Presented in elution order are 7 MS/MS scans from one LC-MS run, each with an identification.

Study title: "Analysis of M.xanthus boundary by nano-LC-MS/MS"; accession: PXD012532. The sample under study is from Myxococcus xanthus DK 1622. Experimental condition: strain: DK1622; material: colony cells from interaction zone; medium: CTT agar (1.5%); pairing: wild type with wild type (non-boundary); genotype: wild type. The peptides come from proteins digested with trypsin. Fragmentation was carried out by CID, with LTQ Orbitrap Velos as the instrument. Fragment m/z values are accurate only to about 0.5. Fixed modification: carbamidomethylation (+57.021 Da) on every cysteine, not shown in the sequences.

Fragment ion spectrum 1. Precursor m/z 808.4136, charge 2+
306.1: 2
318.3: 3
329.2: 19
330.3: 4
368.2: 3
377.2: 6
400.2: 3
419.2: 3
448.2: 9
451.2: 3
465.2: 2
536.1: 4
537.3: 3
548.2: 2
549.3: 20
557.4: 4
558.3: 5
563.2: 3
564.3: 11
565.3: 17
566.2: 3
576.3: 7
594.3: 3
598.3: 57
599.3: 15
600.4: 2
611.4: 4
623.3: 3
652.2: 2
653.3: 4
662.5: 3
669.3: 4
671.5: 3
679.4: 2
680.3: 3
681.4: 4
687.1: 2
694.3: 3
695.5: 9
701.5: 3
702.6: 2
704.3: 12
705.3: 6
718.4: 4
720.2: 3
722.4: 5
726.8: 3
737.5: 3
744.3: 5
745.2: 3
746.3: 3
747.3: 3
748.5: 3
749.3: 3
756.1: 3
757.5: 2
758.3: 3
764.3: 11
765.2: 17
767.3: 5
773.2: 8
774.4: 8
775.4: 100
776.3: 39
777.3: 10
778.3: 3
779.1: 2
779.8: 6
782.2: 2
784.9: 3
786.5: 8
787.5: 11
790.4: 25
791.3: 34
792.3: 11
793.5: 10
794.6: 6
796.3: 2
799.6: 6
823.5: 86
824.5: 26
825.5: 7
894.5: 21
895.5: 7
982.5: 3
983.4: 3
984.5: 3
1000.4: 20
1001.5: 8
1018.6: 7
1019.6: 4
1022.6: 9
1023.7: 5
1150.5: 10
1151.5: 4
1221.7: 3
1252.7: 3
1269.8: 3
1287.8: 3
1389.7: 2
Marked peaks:
  306.1 b3-H2O
  329.2 y3
  377.2 b4-H2O
  400.2 y4
  448.2 b5-H2O
  576.3 b6-H2O
  594.3 b6
  598.3 y6
  599.3 y6 isotope
  669.3 y7
  694.3 a7
  695.5 y15++
  704.3 b7-H2O
  722.4 b7
  775.4 b8-H2O
  776.3 b8-H2O isotope
  823.5 y9
  824.5 y9 isotope
  894.5 y10
  895.5 y10 isotope
  1000.4 b11-H2O
  1018.6 b11
  1019.6 b11 isotope
  1022.6 y11
  1023.7 y11 isotope
  1150.5 y12
  1151.5 y12 isotope
  1221.7 y13
  1287.8 b14
  1389.7 y15
Proposed sequence: EPPAAQQAPGAPTAPGR
Conf.: 0.99
Precursor error: +0.8 ppm
Matched intensity: 56%
Organism: Myxococcus xanthus

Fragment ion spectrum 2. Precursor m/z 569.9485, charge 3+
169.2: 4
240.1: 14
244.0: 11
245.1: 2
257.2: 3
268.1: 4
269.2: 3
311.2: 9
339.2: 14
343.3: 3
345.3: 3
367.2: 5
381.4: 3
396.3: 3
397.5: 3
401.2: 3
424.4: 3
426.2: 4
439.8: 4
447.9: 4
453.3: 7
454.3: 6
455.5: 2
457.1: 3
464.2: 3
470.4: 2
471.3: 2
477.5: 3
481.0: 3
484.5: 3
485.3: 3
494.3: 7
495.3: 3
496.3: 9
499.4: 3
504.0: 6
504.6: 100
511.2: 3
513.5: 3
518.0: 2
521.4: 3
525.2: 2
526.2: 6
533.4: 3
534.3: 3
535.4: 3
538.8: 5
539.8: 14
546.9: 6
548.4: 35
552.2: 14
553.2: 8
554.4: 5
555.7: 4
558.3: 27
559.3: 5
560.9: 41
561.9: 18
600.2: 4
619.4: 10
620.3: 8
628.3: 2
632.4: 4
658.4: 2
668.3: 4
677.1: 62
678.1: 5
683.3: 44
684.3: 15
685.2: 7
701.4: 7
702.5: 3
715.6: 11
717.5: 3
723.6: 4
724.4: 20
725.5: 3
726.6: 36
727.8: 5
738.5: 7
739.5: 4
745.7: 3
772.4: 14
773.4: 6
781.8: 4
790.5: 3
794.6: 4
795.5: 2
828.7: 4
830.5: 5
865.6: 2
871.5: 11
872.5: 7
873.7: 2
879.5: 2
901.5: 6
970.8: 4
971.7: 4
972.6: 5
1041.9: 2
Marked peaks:
  240.1 b2-NH3
  244.0 y2
  257.2 b2
  339.2 b3-NH3
  471.3 b4
  494.3 y4
  504.6 y8++
  558.3 a5
  619.4 y10++
  677.1 y11++
  683.3 b6-H2O
  726.6 y12++
  738.5 y6
  739.5 y6 isotope
  772.4 b13-H2O++
Proposed sequence: QQVDDDLRDEIHPK
Conf.: 0.99
Precursor error: +0.8 ppm
Matched intensity: 42%
Organism: Myxococcus xanthus

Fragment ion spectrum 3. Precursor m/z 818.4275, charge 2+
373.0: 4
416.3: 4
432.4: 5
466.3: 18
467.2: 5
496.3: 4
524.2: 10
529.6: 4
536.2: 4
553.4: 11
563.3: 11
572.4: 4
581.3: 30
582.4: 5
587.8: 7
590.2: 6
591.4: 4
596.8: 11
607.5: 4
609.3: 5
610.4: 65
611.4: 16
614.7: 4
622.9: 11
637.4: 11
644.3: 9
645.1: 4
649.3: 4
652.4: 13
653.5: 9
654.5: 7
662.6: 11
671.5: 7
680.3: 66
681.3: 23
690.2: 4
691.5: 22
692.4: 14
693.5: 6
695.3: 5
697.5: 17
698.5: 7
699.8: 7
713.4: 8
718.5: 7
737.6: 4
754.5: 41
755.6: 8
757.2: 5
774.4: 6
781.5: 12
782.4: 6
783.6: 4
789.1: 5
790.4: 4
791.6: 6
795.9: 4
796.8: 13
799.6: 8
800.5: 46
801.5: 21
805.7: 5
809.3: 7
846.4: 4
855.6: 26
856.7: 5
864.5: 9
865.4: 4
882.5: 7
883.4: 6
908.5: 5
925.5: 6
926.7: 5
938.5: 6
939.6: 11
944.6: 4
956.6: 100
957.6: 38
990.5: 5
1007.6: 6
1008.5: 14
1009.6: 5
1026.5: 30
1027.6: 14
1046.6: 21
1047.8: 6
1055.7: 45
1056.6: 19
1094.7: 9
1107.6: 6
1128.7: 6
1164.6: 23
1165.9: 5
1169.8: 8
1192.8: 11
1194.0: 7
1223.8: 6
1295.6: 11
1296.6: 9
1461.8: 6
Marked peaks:
  496.3 y4-NH3
  553.4 a6
  563.3 b6-H2O
  581.3 b6
  582.4 b6 isotope
  596.8 y11++
  610.4 y5
  611.4 y5 isotope
  652.4 a7
  680.3 b7
  681.3 b7 isotope
  697.5 y6
  698.5 y6 isotope
  754.5 y7
  755.6 y7 isotope
  781.5 b8
  782.4 b8 isotope
  855.6 y8
  856.7 y8 isotope
  864.5 b9-H2O
  865.4 b9-H2O isotope
  882.5 b9
  939.6 b10 or y9-NH3
  956.6 y9
  957.6 y9 isotope
  1008.5 b11-H2O
  1009.6 b11-H2O isotope
  1026.5 b11
  1027.6 b11 isotope
  1055.7 y10
  1056.6 y10 isotope
  1192.8 y11
  1194.0 y11 isotope
  1461.8 b15
Proposed sequence: GASDLHVTTGSPPQLR
Conf.: 0.99
Precursor error: +1.7 ppm
Matched intensity: 57%

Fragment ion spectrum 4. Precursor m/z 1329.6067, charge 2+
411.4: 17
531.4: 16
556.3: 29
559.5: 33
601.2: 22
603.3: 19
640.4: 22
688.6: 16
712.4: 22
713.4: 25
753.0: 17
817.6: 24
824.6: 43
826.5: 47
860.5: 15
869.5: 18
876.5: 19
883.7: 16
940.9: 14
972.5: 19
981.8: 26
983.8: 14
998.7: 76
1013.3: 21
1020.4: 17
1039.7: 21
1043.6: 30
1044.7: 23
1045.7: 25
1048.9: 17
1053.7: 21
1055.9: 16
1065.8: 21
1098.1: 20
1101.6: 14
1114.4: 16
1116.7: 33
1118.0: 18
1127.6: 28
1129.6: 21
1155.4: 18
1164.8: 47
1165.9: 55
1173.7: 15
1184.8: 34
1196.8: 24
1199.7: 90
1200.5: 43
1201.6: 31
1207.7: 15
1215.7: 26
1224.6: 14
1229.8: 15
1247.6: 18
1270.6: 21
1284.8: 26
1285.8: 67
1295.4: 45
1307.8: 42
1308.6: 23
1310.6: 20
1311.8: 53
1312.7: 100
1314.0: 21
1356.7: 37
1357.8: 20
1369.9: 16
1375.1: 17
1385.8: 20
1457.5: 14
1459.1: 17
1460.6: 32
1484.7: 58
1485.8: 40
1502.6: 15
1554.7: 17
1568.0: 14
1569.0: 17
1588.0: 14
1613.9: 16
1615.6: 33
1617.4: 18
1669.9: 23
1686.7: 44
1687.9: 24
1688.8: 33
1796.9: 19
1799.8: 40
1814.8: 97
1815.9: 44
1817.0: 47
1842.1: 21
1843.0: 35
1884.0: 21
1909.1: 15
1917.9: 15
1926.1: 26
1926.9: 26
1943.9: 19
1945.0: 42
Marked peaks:
  559.5 y5
  688.6 y6
  817.6 y7
  826.5 b8-H2O
  972.5 b10
  1043.6 y9
  1044.7 y9 isotope
  1065.8 y18++
  1164.8 b21++
  1199.7 y10
  1310.6 y11-H2O
  1457.5 y12
  1615.6 b15
  1686.7 y14
  1687.9 y14 isotope
  1796.9 y16-H2O
  1814.8 y16
  1815.9 y16 isotope
  1943.9 y17
Proposed sequence: LGAGETWEGATQEERPEEEIDPSK
Conf.: 0.90
Precursor error: -3.9 ppm
Matched intensity: 24%
Organism: Myxococcus xanthus

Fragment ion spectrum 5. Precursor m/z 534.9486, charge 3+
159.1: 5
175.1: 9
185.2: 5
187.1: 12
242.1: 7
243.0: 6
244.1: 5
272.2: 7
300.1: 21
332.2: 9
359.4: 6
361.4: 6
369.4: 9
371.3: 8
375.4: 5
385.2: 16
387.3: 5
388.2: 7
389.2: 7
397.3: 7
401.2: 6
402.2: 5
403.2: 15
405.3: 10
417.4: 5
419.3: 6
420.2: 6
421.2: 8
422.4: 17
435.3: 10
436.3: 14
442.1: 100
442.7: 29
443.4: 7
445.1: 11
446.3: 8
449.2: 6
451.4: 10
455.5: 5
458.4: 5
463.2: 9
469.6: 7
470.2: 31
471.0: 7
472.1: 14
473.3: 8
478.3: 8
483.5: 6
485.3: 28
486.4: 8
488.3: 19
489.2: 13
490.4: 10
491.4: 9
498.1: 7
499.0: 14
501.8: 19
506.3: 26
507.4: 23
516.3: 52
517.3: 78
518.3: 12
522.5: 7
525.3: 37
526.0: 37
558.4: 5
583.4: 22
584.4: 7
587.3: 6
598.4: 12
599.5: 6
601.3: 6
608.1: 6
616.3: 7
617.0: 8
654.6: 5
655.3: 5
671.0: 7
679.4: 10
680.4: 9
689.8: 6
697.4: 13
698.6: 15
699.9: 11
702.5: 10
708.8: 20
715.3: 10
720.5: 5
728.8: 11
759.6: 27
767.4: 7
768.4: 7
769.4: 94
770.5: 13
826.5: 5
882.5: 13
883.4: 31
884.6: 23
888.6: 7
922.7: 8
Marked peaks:
  159.1 a2
  187.1 b2
  359.4 y3
  442.1 b9-H2O++
  445.1 y8++
  451.4 b9++
  458.4 y4
  470.2 b5-H2O
  488.3 b5
  501.8 y9++
  558.4 y10++
  587.3 y5
  601.3 b6
  679.4 b13++
  702.5 y6
  708.8 y13++
  715.3 b7
  728.8 b14++
  759.6 y7
  883.4 b9-H2O
  884.6 b9-H2O isotope
  888.6 y8
Proposed sequence: SVSDVLNEGDEVLVK
Conf.: 0.99
Precursor error: +5.7 ppm
Matched intensity: 28%
Organism: Myxococcus xanthus

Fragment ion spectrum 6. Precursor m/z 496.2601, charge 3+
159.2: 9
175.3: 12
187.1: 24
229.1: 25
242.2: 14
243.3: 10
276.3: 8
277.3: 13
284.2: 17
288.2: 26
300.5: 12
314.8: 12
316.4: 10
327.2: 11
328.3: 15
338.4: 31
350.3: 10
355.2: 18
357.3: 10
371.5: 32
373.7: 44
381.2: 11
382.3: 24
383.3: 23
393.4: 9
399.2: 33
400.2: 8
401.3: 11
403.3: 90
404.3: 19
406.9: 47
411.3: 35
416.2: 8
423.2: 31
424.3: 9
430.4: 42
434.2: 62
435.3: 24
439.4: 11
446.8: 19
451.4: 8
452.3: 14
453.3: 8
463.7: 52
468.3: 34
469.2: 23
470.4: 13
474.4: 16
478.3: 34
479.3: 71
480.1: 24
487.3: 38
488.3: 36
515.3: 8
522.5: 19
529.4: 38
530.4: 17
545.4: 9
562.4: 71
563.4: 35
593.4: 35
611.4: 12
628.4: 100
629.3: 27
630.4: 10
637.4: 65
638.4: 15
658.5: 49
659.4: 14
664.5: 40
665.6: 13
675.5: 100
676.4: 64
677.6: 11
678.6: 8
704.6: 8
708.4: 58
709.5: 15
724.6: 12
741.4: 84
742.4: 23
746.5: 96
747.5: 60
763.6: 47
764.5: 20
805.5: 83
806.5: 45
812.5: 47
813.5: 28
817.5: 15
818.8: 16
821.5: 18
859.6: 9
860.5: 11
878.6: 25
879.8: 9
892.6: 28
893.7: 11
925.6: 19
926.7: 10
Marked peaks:
  175.3 y1
  229.1 b2
  288.2 y2
  371.5 b7++
  373.7 y7++
  416.2 y4
  430.4 y8++
  529.4 y5
  530.4 y5 isotope
  628.4 b6
  629.3 b6 isotope
  741.4 b7
  742.4 b7 isotope
  746.5 y7
  747.5 y7 isotope
  859.6 y8
Proposed sequence: LDAAQELGCLGALR
Conf.: 0.99
Precursor error: -1.7 ppm
Matched intensity: 23%
Organism: Myxococcus xanthus

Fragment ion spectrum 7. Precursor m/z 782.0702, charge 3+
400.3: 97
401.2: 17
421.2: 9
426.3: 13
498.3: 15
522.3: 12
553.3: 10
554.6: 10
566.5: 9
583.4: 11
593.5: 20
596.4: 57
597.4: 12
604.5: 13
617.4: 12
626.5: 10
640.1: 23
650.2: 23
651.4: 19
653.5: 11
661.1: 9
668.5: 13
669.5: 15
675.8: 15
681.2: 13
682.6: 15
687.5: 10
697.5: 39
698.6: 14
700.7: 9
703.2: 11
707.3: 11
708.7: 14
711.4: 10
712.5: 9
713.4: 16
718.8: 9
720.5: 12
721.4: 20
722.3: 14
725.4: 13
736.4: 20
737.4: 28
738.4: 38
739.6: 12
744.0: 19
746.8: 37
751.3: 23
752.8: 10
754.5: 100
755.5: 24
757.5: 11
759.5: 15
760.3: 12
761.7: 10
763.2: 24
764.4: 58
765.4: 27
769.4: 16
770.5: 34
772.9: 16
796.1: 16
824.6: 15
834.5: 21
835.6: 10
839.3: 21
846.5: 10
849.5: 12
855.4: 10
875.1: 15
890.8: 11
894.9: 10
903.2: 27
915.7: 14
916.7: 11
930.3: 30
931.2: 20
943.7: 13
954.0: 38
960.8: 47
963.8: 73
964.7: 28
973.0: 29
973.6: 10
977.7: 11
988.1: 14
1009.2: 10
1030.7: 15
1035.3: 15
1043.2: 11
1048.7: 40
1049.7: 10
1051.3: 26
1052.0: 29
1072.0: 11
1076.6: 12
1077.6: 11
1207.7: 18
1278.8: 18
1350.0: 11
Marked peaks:
  400.3 y3
  401.2 y3 isotope
  421.2 b4
  522.3 b5
  596.4 y5
  597.4 y5 isotope
  604.5 b11++
  640.1 b12++
  697.5 y6
  698.6 y6 isotope
  721.4 b7
  737.4 y7-NH3
  754.5 y7
  755.5 y7 isotope
  796.1 b15++
  824.6 b16++
  834.5 b8
  835.6 b8 isotope
  849.5 y8-H2O
  875.1 b17++
  973.0 b19++
  1048.7 y10-H2O or a10
  1076.6 b10 or b21-H2O++
  1207.7 b11
Proposed sequence: AGEYTQALELMAAQLGTPVPQR
Conf.: 0.99
Precursor error: -0.2 ppm
Matched intensity: 33%
Organism: Myxococcus xanthus